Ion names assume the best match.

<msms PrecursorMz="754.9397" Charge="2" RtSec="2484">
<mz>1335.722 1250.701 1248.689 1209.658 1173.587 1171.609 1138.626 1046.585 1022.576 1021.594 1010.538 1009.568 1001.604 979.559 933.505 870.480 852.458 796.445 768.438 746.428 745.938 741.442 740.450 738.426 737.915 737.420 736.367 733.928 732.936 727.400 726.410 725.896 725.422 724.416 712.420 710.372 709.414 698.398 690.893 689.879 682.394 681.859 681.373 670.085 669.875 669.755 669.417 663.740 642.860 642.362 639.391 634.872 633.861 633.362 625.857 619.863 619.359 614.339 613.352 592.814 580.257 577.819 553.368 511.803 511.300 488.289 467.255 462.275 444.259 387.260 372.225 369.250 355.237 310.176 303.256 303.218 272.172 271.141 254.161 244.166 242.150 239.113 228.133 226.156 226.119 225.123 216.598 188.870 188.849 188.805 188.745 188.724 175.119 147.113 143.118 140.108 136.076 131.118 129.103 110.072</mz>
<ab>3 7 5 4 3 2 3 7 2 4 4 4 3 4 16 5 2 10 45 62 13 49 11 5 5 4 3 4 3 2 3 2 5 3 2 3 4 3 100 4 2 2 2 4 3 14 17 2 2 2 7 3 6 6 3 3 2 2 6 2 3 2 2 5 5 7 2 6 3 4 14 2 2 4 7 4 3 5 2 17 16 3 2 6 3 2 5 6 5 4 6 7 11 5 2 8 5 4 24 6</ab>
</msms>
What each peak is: [(147.113, "y1"), (244.166, "y2"), (488.289, "y4"), (741.442, "y6"), (870.480, "y7"), (698.398, "y11++"), (242.150, "b2"), (355.237, "b3"), (639.391, "b5"), (768.438, "b6"), (1021.594, "b8"), (511.300, "b8++"), (633.362, "b10++"), (129.103, "y1-H2O"), (226.156, "y2-H2O"), (724.416, "y6-NH3"), (1009.568, "y8-NH3"), (1250.701, "y10-NH3"), (625.857, "y10-NH3++"), (689.879, "y11-NH3++"), (225.123, "b2-NH3"), (1248.689, "b10-NH3"), (745.938, "precursor-H2O++"), (746.428, "precursor-NH3++"), (511.803, "b8++ 13C"), (633.861, "b10++ 13C")]
Match: IQLQREPRPFPK (firm, 99%)
Explained intensity: 42%
Cleavages seen: 8 of 11
Source protein: Thymidylate synthase (TYMS, P04818)
Residues: 267-278
Measured neutral mass: 1507.865 Da

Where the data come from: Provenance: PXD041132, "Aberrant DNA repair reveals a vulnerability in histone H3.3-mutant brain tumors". The sample derives from Homo sapiens. Sample conditions: strain: U2OS; material: cells (histone gel bands from total extract). The protease used was trypsin. Data were collected with HCD fragmentation on Q Exactive HF.